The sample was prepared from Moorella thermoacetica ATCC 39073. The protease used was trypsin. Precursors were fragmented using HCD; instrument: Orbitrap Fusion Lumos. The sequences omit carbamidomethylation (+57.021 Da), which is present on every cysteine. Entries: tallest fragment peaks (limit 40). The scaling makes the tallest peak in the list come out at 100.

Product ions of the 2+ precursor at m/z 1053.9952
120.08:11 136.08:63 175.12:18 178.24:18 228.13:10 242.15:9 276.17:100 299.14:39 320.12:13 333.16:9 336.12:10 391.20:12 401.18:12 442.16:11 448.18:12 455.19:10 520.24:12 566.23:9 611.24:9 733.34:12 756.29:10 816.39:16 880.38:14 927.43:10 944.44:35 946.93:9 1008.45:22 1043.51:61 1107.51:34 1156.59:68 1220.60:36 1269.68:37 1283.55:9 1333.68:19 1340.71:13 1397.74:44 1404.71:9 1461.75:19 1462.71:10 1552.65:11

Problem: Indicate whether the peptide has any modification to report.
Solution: Yes. To be listed: oxidation on M12.

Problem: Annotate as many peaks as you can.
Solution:
y1 +R: 175.12
y2 +T: 276.17
y3 +D: 391.20
y4 +E: 520.24
y6 +NV: 733.34
y7 +M[Oxidation]: 880.38
y8 +Q: 1008.45
y9 +V: 1107.51
y10 +I: 1220.60
y11 +I: 1333.68
y12 +A: 1404.71
y13 +G: 1461.75
b3 +YYD: 442.16
y7-CH4SO: 816.39
y8-CH4SO: 944.44
y9-CH4SO: 1043.51
y10-CH4SO: 1156.59
y11-CH4SO: 1269.68
y12-CH4SO: 1340.71
y13-CH4SO: 1397.74
b7-H2O: 756.29
a2: 299.14
VQ internal: 228.13
GAI internal: 242.15
DGF internal: 320.12
GFGA internal: 333.16
YDG internal: 336.12
imm(F): 120.08
imm(Y): 136.08

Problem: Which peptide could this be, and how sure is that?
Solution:
  YYDGFGAIIVQM[Oxidation]NVEDTR [0.99]